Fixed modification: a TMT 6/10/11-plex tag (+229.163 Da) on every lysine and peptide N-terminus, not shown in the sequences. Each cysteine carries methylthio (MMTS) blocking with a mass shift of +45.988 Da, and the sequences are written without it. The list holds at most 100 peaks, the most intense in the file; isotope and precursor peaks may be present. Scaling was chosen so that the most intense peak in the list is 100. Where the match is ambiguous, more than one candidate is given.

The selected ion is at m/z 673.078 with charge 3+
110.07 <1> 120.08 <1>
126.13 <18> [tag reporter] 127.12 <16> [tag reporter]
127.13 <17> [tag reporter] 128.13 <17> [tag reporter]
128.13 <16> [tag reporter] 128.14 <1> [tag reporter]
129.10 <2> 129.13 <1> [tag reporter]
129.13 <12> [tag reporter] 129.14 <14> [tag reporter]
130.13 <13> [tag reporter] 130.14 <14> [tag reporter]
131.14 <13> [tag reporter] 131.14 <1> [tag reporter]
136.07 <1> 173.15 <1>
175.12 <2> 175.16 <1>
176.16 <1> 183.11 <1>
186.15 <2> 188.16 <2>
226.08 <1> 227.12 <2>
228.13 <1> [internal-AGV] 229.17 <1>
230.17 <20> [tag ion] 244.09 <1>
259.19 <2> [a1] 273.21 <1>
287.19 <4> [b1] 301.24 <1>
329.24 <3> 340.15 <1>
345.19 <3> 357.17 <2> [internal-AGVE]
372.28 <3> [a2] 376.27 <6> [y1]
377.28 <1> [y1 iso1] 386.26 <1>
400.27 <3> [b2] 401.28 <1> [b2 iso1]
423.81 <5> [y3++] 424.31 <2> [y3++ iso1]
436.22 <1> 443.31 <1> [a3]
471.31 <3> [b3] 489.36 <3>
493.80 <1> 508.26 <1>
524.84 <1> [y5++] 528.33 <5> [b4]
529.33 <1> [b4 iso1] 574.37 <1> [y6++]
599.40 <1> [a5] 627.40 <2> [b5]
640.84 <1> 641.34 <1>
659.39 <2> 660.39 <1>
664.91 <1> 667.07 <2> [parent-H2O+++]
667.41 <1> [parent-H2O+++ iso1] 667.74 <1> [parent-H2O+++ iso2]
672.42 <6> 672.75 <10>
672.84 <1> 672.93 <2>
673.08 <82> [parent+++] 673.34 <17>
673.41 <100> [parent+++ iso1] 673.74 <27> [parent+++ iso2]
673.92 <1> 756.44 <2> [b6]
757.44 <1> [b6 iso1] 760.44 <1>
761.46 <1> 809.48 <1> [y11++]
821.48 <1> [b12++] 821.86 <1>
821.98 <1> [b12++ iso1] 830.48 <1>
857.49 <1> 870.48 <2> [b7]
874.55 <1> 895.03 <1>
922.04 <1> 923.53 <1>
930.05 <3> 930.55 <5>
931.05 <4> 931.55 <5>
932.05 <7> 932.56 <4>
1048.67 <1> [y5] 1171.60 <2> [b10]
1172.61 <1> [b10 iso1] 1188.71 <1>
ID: GLAGVENVSDLKK
Estimated confidence: near certain
Lower-ranked matches: none
Modifications: only the fixed ones
Theoretical neutral mass: 2016.2188 Da
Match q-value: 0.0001
Measured neutral mass: 2016.212 Da

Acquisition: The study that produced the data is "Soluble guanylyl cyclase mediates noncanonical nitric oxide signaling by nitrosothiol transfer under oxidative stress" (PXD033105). The study's record names Mus musculus and Rattus norvegicus. The peptides result from digestion with trypsin. The data come from Q Exactive HF.